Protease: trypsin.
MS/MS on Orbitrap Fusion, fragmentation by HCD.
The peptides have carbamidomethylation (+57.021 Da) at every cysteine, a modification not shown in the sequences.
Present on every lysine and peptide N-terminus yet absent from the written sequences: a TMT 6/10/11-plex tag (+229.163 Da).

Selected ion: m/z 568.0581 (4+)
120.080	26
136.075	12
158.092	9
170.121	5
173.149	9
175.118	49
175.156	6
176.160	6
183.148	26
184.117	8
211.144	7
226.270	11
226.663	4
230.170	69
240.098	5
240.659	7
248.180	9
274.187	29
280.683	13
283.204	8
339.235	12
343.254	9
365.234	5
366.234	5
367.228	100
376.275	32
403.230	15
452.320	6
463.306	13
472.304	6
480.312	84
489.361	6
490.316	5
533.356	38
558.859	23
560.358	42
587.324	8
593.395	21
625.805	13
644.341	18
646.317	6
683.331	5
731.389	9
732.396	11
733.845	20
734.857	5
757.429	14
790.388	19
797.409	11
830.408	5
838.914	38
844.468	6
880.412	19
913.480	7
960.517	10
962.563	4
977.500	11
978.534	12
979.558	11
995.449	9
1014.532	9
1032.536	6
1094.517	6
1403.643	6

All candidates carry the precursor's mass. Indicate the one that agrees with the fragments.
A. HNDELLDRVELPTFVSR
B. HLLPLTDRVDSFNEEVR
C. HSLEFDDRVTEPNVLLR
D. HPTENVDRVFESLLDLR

Final answer: B, HLLPLTDRVDSFNEEVR.

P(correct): 99%
Annotation: 120.080 [immonium F]; 158.092 [y1-NH3]; 175.118 [y1]; 183.148 [int(LP-CO)]; 184.117 [b1^2+]; 211.144 [int(LP)]; 230.170 [intact tag]; 240.659 [b2^2+]; 274.187 [y2]; 339.235 [a1]; 367.228 [b1]; 403.230 [y3]; 452.320 [a2]; 480.312 [b2]; 593.395 [b3]; 625.805 [y10^2+]; 646.317 [y5]; 733.845 [y12^2+]; 790.388 [y13^2+]; 830.408 [y14-NH3^2+]; 838.914 [y14^2+]; 880.412 [y7]; 995.449 [y8]; 1094.517 [y9]